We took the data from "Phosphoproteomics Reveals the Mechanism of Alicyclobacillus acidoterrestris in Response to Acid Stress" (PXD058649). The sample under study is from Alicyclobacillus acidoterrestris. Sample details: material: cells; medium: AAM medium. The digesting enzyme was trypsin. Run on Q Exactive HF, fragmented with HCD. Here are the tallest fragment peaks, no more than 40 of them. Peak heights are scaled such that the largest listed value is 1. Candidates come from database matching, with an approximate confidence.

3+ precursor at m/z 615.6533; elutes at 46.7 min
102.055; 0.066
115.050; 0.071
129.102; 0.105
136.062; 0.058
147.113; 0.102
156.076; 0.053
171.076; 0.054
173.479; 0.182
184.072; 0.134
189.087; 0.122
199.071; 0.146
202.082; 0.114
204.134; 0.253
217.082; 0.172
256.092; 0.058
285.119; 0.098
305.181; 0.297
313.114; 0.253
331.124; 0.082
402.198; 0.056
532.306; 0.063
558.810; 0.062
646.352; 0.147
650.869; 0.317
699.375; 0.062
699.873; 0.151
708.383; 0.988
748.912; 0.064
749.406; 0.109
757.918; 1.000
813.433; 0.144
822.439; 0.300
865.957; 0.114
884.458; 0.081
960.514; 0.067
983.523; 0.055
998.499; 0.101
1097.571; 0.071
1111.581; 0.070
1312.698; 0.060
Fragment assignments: 147.113 [y1+], 204.134 [y2+], 305.181 [y3+], 532.306 [y5+], 646.352 [y6+], 960.514 [y9+], 558.810 [y10++], 650.869 [y12++], 708.383 [y13++], 757.918 [y14++], 822.439 [y15++], 865.957 [y16++], 115.050 [b2+], 202.082 [b3+], 331.124 [b4+], 129.102 [y1-H2O+], 699.375 [y13-H2O++], 699.873 [y13-NH3++], 748.912 [y14-H2O++], 749.406 [y14-NH3++], 813.433 [y15-H2O++], 184.072 [b3-H2O+], 313.114 [b4-H2O+], 189.087 [internal SE-CO], 199.071 [internal SE-H2O], 217.082 [internal SE], 102.055 [Imm-E]
Ranking:
  GGSEVDALRNSLNNLTGK | 0.99
Modified residues: none
Calculated monoisotopic mass: 1843.9388 Da
Mass error: -0.4 ppm
Cleavages seen: 12 of 17
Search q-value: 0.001
Source protein: Small ribosomal subunit protein uS3 (rpsC, T0BPA8)
Location: 80-97
Protein's organism: Alicyclobacillus acidoterrestris
Residues the ladder does not order: A7-L8, N10-L12, N14-L15